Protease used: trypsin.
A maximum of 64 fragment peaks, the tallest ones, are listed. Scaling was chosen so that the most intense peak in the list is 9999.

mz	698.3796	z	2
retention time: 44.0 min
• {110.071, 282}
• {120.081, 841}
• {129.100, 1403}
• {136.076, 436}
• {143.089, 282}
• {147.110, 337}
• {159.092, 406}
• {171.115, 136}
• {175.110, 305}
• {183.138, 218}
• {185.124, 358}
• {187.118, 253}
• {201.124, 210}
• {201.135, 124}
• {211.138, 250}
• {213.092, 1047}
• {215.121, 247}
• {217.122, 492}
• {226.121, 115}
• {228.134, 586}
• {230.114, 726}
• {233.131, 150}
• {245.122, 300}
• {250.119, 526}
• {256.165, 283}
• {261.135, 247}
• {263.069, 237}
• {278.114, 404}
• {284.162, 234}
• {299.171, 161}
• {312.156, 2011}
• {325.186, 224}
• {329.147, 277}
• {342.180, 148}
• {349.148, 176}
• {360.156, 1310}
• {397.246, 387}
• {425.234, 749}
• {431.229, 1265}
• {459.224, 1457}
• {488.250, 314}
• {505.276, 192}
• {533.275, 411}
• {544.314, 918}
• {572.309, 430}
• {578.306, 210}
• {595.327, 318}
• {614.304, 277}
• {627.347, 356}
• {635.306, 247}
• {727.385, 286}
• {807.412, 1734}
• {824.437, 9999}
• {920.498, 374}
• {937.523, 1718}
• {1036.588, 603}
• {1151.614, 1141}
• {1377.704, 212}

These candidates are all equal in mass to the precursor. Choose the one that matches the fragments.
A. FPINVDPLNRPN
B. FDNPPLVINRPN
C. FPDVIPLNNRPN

(C)

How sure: 90%
Assignments: y(2)+ +PN at 230.114; y(5)+ +NNR at 614.304; y(6)+ +L at 727.385; y(7)+ +P at 824.437; y(8)+ +I at 937.523; y(9)+ +V at 1036.588; y(10)+ +D at 1151.614; b(3)+ +FPD at 360.156; b(4)+ +V at 459.224; b(5)+ +I at 572.309; y(7)-NH3+ at 807.412; y(8)-NH3+ at 920.498; a(4)+ at 431.229; a(5)+ at 544.314; internal-LN at 228.134; internal-PDV at 312.156; internal-PLN at 325.186; internal-LNN at 342.180; internal-PLNNR at 595.327; immonium F at 120.081